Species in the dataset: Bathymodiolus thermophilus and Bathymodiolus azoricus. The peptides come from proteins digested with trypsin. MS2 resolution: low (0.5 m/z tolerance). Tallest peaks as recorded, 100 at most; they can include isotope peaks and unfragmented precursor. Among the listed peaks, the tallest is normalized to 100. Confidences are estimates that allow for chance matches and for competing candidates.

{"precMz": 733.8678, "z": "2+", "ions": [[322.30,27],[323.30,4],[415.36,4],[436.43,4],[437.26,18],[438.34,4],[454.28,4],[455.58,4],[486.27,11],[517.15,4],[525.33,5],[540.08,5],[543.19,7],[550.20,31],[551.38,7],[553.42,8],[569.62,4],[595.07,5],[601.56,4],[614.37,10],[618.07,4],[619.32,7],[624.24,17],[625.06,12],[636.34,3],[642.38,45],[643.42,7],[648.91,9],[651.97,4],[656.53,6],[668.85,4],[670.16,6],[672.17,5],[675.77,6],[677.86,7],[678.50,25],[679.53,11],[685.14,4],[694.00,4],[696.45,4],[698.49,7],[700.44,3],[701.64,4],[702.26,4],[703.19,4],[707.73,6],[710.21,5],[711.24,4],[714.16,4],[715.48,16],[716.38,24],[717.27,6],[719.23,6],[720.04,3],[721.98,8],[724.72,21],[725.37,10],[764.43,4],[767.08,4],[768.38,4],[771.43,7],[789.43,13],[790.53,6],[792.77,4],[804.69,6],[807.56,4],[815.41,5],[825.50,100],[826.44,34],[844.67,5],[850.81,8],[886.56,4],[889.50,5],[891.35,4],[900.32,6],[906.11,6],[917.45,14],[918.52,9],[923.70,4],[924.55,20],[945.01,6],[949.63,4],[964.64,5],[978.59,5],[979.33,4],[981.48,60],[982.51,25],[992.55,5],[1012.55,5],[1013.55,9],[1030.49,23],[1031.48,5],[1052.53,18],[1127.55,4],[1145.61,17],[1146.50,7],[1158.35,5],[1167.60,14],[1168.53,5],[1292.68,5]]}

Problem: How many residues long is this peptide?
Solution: It has 13 residues.

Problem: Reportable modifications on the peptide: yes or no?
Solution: The answer is no.

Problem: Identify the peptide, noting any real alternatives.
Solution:
1) GIEDAGVFQLDFR (prob. 0.99)

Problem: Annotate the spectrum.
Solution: 322.30 y2, 415.36 b4, 437.26 y3, 438.34 y3+i, 486.27 b5, 525.33 b6-H2O, 543.19 b6, 550.20 y4, 551.38 y4+i, 614.37 a7, 642.38 b7, 643.42 b7+i, 648.91 y11^2, 678.50 y5, 679.53 y5+i, 724.72 precursor-H2O^2, 771.43 b8-H2O, 789.43 b8, 790.53 b8+i, 807.56 y6-H2O, 825.50 y6, 826.44 y6+i, 889.50 a9, 917.45 b9, 918.52 b9+i, 924.55 y7, 981.48 y8, 982.51 y8+i, 1012.55 b10-H2O, 1013.55 b10-NH3, 1030.49 b10, 1031.48 b10+i, 1052.53 y9, 1127.55 b11-H2O, 1145.61 b11, 1146.50 b11+i, 1167.60 y10, 1168.53 y10+i, 1292.68 b12